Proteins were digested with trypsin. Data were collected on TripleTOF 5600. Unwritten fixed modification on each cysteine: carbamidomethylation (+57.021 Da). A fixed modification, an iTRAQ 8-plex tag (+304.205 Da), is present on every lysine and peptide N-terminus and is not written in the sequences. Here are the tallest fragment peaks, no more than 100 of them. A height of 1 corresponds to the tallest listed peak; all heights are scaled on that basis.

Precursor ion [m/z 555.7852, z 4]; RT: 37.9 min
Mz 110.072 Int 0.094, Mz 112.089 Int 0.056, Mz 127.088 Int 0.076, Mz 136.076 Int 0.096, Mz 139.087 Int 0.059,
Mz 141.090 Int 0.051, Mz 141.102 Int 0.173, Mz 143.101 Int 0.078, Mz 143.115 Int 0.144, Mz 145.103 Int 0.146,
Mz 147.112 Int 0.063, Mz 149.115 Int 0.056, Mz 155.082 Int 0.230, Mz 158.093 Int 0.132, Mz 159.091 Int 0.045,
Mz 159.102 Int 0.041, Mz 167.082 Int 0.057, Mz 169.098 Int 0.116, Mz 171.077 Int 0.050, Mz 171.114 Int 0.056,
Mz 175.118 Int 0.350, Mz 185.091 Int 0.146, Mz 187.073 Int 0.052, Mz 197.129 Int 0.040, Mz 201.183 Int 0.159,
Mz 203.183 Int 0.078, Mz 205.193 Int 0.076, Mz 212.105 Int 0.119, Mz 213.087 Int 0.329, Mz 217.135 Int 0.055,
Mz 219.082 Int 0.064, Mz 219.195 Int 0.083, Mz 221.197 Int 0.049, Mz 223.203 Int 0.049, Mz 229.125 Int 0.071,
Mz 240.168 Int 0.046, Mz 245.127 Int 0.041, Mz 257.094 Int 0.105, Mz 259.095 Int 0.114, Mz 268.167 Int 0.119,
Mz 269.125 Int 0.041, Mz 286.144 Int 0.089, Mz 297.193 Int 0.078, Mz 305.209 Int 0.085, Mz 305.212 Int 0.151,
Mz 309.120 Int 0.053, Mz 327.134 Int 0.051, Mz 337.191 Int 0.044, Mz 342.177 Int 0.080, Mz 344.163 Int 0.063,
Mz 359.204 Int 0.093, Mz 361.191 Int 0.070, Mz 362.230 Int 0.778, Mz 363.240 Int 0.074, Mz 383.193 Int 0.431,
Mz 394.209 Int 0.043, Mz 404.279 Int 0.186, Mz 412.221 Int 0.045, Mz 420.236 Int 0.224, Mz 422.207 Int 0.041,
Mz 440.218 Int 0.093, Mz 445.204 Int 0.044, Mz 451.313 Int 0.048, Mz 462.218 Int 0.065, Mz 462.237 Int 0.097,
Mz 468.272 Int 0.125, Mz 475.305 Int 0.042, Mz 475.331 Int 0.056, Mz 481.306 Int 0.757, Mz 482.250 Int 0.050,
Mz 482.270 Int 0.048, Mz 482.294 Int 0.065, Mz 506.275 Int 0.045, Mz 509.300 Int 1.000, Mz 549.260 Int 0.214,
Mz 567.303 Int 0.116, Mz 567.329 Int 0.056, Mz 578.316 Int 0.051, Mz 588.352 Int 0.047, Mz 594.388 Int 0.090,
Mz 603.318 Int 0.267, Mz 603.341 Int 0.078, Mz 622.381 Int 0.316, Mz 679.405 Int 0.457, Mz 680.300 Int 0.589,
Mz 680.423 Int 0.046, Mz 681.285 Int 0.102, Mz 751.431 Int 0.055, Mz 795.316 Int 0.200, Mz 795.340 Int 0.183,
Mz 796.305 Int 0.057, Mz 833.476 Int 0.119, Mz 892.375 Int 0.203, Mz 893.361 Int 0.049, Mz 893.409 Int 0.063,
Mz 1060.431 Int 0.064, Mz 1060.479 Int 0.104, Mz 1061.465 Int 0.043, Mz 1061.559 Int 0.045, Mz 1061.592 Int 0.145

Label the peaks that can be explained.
{"175.12": "y1 +R", "462.24": "y4 +TGE", "549.26": "y5 +S", "680.30": "y6 +M", "795.34": "y7 +D", "892.38": "y8 +P", "1060.48": "y10 +PA", "362.23": "b1 +G", "509.30": "b2 +F", "622.38": "b3 +I", "679.41": "b4 +G", "833.48": "b6 +PG", "1061.59": "b8 +ID", "158.09": "y1-NH3", "344.16": "y3-NH3", "445.20": "y4-NH3", "481.31": "a2", "594.39": "a3", "127.09": "int GP-CO", "141.10": "int PA-CO", "155.08": "int GP", "169.10": "int PA", "171.11": "int IG", "185.09": "int PD-CO", "197.13": "int VP", "213.09": "int PD", "268.17": "int IGP", "383.19": "int PGID", "305.21": "intact tag"}

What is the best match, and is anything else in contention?
#1 GFIGPGIDVPAPDMSTGER | 99%

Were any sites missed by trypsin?
There are none.